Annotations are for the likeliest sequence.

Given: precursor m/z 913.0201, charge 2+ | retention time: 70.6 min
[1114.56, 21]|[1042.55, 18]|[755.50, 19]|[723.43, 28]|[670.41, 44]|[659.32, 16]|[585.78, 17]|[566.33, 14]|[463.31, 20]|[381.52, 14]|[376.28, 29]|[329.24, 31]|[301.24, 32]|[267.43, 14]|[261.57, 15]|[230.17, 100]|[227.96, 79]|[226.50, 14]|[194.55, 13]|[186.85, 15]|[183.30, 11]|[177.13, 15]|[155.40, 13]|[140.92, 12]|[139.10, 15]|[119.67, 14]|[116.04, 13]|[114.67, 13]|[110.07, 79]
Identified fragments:
- 230.17: intact tag
- 670.41: b4
- 301.24: a1
- 329.24: b1
- 376.28: y1
- 723.43: y4
- 463.31: y2
- 1042.55: y7
Candidates, best first: {"(tmt)-VINNIMTSPYSK(tmt)": "99%"}
Modified residues: a TMT 6/10/11-plex tag on the N-terminus and a TMT 6/10/11-plex tag on K12
Calculated mass: 1824.0221 Da
Mass error: +1.9 ppm
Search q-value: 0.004
Protein's organism: Drosophila melanogaster
Stretches of unproven order: I2-N4, M6-S8, P9-Y10

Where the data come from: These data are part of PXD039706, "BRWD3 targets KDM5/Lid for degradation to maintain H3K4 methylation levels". Sample source (organism): Drosophila melanogaster. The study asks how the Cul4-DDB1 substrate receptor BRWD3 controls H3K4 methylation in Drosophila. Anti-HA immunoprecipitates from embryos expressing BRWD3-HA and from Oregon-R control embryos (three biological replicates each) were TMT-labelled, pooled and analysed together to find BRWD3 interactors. Sample details: material: embryos; time: 18-24 h after egg laying; extract: anti-HA immunoprecipitation; mixed conditions: BRWD3-HA IP and Oregon-R control IP, 3 replicates each. Proteolytic enzyme: trypsin. Instrument: Orbitrap Fusion; fragmentation: HCD.